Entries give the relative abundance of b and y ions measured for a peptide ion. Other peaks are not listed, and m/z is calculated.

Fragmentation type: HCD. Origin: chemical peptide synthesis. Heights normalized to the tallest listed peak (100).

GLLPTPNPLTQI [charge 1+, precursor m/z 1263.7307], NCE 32
171.113	5	b2
260.160	4	y2
284.197	7	b3
361.208	10	y3
381.250	5	b4
474.292	1	y4
482.297	5	b5
571.345	100	y5
579.350	1	b6
685.388	4	y6
693.393	13	b7
782.441	77	y7
790.446	5	b8
883.488	5	y8
903.530	10	b9
980.541	45	y9
1004.578	7	b10
1093.625	17	y10
1132.636	5	b11

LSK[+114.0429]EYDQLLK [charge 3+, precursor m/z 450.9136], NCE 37
147.113	100	y1
201.123	21	b2
260.197	77	y2
373.281	38	y3
443.261	6	b3
501.340	29	y4
572.304	6	b4
616.366	55	y5
735.367	4	b5
779.430	54	y6
908.472	64	y7
978.453	3	b7

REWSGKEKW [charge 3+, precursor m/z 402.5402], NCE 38
205.097	22	y1
236.619	4	b3(2+)
280.135	3	b4(2+)
286.151	100	b2
295.668	1	y4(2+)
324.179	4	y5(2+)
333.192	29	y2
367.695	3	y6(2+)
372.693	1	b6(2+)
437.214	14	b7(2+)
462.235	8	y3
472.230	25	b3
501.262	7	b8(2+)
559.262	15	b4
590.330	5	y4
616.284	30	b5
647.351	5	y5
734.383	4	y6
744.379	18	b6
873.421	8	b7

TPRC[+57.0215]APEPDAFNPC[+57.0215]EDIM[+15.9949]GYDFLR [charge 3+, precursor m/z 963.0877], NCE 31
175.119	20	y1
199.108	7	b2
288.203	10	y2
342.168	7	b6(2+)
355.209	4	b3
406.690	11	b7(2+)
435.271	42	y3
455.216	4	b8(2+)
512.729	24	b9(2+)
515.240	5	b4
548.248	40	b10(2+)
550.298	23	y4
586.277	37	b5
621.782	9	b11(2+)
678.804	4	b12(2+)
683.329	6	b6
713.362	11	y5
717.805	4	y11(2+)
727.330	3	b13(2+)
766.331	66	y12(2+)
770.383	60	y6
807.345	2	b14(2+)
812.372	100	b7
823.353	3	y13(2+)
909.425	3	b8
917.419	42	y7
929.380	3	b16(2+)
1024.452	53	b9
1030.503	20	y8
1095.489	42	b10
1145.530	25	y9
1242.557	27	b11
1274.572	22	y10
1356.600	61	b12
1434.603	11	y11
1531.656	40	y12
1645.698	6	y13